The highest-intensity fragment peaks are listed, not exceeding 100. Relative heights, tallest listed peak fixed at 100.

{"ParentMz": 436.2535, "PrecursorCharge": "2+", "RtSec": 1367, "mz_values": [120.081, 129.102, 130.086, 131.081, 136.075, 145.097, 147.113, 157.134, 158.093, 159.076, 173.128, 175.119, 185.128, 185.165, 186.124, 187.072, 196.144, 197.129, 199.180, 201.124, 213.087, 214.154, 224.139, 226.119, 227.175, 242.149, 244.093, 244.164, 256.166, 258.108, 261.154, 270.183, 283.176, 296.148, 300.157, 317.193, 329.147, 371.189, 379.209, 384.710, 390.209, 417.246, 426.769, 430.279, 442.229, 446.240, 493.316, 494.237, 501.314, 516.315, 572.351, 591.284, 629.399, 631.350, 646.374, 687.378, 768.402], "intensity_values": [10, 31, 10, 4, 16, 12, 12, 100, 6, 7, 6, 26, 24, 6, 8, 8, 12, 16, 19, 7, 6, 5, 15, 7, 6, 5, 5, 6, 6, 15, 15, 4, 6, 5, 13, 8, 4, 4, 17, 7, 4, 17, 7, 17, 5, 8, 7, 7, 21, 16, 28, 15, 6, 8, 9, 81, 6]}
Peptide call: AIDAALAAR (prob. 99%)
Formula: C37H66N12O12
Precursor mass error: +0.2 ppm
Intensity explained: 48%
Cleavages seen: 6 of 8
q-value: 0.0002
Residues whose order the peaks leave open: A1-I2
Marked peaks: 157.134 a2+, 158.093 y1-NH3+, 159.076 internal-DA-CO, 175.119 y1+, 185.128 b2+, 187.072 internal-DA, 256.166 internal-AAL, 258.108 internal-DAA, 300.157 b3+, 317.193 y3+, 371.189 b4+, 430.279 y4+, 442.229 b5+, 501.314 y5+, 572.351 y6+, 687.378 y7+

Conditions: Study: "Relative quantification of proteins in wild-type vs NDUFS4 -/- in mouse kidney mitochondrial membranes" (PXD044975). Organism of origin: Mus musculus. Experimental condition: material: kidney mitochondrial membranes; genotype: wild type; health: healthy; time: age 4-5 weeks. Enzyme: trypsin. Fragmentation by HCD; spectra measured on Q Exactive HF.